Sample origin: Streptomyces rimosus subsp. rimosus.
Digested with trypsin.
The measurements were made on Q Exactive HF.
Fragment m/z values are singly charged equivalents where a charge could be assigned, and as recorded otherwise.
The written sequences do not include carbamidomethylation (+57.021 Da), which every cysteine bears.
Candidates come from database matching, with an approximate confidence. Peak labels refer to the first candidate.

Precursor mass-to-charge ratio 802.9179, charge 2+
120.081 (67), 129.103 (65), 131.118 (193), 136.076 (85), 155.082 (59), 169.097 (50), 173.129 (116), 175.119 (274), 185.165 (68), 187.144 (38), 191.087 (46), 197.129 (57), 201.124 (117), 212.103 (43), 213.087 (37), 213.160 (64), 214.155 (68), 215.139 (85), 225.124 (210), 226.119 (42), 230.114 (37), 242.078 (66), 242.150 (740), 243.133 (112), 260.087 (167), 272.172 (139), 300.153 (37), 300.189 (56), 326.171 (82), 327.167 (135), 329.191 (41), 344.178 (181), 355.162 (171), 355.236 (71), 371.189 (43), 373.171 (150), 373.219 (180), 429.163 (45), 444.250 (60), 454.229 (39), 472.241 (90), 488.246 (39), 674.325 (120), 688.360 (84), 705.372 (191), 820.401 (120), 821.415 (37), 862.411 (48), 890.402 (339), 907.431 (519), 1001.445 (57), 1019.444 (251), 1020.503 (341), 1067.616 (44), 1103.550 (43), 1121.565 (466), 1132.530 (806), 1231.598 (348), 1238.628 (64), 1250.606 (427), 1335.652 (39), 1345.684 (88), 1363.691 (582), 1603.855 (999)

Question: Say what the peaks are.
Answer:
y1 +R: 175.119
y6: 705.372
y7 +D: 820.401
y8 +S: 907.431
y10 +TL: 1121.565
y11 +E: 1250.606
y12 +I: 1363.691
b2 +LQ: 242.150
b3 +I: 355.236
y8-NH3: 890.402
y10-H2O: 1103.550
y12-H2O: 1345.684
b2-NH3: 225.124
a2: 214.155
internal-LS-CO: 173.129
internal-TL-CO: 187.144
internal-TL-H2O: 197.129
internal-LS: 201.124
internal-TL: 215.139
internal-IE: 243.133
internal-QIET: 472.241

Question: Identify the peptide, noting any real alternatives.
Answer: LQIETLSDNTAMLR
P(correct): 0.99